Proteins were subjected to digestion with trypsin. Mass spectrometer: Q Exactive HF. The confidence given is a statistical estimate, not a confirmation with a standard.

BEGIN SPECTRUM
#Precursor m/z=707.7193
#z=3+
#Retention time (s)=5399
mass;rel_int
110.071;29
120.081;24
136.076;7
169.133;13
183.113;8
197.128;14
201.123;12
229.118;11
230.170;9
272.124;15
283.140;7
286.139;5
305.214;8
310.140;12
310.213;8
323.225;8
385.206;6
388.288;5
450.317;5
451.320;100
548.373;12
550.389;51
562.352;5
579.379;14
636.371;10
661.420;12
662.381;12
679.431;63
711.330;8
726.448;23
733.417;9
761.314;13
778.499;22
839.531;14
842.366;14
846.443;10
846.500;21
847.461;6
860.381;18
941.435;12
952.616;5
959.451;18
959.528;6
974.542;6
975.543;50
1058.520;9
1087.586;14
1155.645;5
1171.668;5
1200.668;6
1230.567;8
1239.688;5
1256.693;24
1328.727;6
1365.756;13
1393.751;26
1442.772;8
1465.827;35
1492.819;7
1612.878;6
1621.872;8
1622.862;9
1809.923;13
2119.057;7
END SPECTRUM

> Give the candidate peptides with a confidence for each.
1) MSINAEDVVVGDLVEVK[TMTpro], 99%

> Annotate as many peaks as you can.
272.12 [int(VGD)] | 286.14 [int(GDL)] | 305.21 [tag ion] | 385.21 [int(VGDL)] | 451.32 [y1] | 550.39 [y2] | 661.42 [y3-H2O] | 679.43 [y3] | 761.31 [b7] | 778.50 [y4] | 842.37 [b8-H2O] | 860.38 [b8] | 941.44 [b9-H2O] | 959.45 [b9] | 1058.52 [b10] | 1230.57 [b12]

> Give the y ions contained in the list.
y1, y2, y3 and y4.

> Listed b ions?
b7, b8, b9, b10 and b12.

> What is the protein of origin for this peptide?
Sodium/potassium-transporting ATPase subunit alpha-1 (Atp1a1, P06685), residues 178 to 194.